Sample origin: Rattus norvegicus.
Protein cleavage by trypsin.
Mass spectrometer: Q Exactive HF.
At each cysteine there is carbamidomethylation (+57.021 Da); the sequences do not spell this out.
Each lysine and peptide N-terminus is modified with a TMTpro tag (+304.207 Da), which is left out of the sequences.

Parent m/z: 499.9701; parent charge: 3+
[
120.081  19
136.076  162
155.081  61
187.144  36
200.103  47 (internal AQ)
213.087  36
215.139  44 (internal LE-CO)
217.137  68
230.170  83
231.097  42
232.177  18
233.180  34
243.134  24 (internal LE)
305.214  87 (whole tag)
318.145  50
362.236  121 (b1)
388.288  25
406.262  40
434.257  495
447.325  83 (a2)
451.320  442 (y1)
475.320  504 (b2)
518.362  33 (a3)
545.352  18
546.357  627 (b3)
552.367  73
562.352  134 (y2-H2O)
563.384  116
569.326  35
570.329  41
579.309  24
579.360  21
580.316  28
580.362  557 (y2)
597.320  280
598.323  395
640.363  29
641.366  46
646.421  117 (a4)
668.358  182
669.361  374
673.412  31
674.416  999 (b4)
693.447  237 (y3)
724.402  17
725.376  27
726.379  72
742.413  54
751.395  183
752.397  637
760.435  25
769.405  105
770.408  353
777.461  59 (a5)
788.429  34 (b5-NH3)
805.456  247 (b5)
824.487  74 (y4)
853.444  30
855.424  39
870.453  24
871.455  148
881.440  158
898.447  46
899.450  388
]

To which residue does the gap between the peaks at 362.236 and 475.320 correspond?
The gap amounts to 113.084; the matching residue is leucine or isoleucine (L/I) at residue mass 113.084.

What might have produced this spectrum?
GIAQMLEK
Confidence in the match: very high, 99%

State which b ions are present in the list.
b1, b2, b3, b4 and b5.

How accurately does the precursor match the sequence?
Theory gives m/z 499.9700; the error is then +0.2 ppm.